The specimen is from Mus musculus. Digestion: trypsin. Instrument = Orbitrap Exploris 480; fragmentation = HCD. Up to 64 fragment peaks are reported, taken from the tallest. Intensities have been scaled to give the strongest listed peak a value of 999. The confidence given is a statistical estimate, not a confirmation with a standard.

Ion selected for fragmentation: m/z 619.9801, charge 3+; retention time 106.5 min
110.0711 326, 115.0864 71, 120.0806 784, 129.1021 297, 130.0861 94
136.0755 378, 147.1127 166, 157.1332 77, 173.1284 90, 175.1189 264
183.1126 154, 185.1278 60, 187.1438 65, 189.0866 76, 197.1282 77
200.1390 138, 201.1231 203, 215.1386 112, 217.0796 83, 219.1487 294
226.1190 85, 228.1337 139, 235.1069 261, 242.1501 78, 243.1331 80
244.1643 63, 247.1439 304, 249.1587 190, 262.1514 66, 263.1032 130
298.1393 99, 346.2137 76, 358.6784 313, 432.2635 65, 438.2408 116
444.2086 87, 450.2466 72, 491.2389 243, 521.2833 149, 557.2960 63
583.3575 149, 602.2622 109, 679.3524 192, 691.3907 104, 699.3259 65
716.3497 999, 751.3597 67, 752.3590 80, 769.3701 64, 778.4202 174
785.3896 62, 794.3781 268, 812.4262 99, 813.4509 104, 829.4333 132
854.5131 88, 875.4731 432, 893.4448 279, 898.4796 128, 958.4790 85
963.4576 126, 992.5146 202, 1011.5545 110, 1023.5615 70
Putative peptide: DTVQLETLELPQGC[Carbamidomethyl]VR (confidence 0.90)
Explained intensity: 25%
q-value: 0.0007
From protein: Peptidyl-prolyl cis-trans isomerase FKBP10 (Fkbp10, Q61576)
Observed mass: 1856.918 Da
Order taken from the database: D1-T2, V3-Q4, E6-L8, P11-Q12, G13-V15
Interpreted peaks: 175.1189 [y1]; 189.0866 [a2]; 217.0796 [b2]; 298.1393 [b3-H2O]; 358.6784 [y6 2+]; 444.2086 [b4]; 491.2389 [y4]; 557.2960 [b5]; 699.3259 [y6-NH3]; 716.3497 [y6]; 769.3701 [b7-H2O]; 812.4262 [y14-H2O 2+]; 829.4333 [y7]; 958.4790 [y8]
Looks chimeric with: DFTPSGIAGAFR, charge 2, m/z 619.81; its peaks: 263.1032 [b2]; 450.2466 [y4]; 521.2833 [y5]; 691.3907 [y7]; 778.4202 [y8]; 875.4731 [y9]